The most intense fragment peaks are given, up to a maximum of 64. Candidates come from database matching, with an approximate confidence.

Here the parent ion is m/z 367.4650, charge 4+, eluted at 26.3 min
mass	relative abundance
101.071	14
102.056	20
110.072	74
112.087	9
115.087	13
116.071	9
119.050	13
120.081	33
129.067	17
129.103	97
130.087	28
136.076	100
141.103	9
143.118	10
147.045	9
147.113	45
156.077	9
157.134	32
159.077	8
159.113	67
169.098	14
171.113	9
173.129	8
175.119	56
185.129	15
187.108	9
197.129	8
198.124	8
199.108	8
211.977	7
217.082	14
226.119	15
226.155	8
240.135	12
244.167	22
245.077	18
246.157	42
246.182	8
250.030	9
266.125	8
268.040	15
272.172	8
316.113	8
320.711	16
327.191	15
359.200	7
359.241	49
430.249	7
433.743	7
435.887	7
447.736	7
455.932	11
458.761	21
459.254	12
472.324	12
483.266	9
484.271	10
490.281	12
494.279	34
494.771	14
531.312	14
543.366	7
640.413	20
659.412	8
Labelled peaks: {"y(1)": 175.119, "y(2)": 246.157, "y(3)": 359.241, "y(4)": 472.324, "y(5)": 543.366, "y(6)": 640.413, "y(6)++": 320.711, "y(12)+++": 455.932, "b(2)": 199.108, "a(2)": 171.113, "immonium Q": 101.071, "immonium E": 102.056, "immonium R-NH3": 112.087}
Call: TPQKEDKPAILAR 99%
Formula: C64H111N19O20 | Intensity explained: 22% | Bonds covered: 8 of 12 | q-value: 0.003

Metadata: Peptides were produced with trypsin as the protease. Instrument: Q Exactive (fragmentation by HCD).